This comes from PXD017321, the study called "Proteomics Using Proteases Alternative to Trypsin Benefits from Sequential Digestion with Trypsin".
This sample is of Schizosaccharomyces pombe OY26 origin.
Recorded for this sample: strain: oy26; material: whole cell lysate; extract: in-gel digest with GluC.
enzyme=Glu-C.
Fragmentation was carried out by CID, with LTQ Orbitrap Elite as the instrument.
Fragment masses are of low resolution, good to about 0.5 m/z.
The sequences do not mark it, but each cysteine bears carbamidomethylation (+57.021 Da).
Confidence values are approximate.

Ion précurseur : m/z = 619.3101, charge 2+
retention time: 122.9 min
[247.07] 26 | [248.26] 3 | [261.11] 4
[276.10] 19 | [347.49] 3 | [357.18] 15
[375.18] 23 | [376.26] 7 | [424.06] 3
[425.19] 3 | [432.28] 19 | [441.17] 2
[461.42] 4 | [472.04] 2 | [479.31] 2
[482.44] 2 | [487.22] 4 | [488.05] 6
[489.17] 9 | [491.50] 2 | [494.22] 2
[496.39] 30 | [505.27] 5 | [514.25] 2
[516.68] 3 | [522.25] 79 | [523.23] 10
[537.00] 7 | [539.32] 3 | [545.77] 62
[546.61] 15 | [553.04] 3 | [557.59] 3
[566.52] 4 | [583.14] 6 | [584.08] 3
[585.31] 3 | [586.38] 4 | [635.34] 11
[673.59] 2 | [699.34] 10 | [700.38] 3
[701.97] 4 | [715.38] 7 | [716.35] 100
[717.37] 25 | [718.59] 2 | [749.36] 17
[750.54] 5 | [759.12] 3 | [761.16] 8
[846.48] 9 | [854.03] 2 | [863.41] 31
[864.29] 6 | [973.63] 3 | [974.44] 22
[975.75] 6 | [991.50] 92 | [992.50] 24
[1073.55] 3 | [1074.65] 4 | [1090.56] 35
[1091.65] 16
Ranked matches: {"M(ox)LDINLFQVE": 0.85, "LM(ox)DINLFQVE": 0.10}
Modifications: oxidation on M1
Calculated mass: 1236.6060 Da
Mass error: -0.3 ppm
Bonds covered: 7 of 9
Protein's organism: Schizosaccharomyces pombe
Measured neutral mass: 1236.606 Da
Residues whose order the peaks leave open: D3-I4, V9-E10
Fragment annotation under the best match:
  716.35 b_6
  991.50 b_8
  522.25 y_4
  1090.56 y_9
  863.41 b_7
  247.07 y_2
  717.37 b_6 isotope
  992.50 b_8 isotope
  375.18 y_3
  974.44 b_8-NH3
  749.36 y_6
  1091.65 y_9 isotope
  357.18 y_3-H2O
  635.34 y_5
  699.34 b_6-NH3
  523.23 y_4 isotope
  489.17 b_4
  846.48 b_7-NH3
  864.29 b_7 isotope
  750.54 y_6 isotope
  505.27 y_4-NH3
  261.11 b_2
  585.31 b_5-H2O
  700.38 b_6-NH3 isotope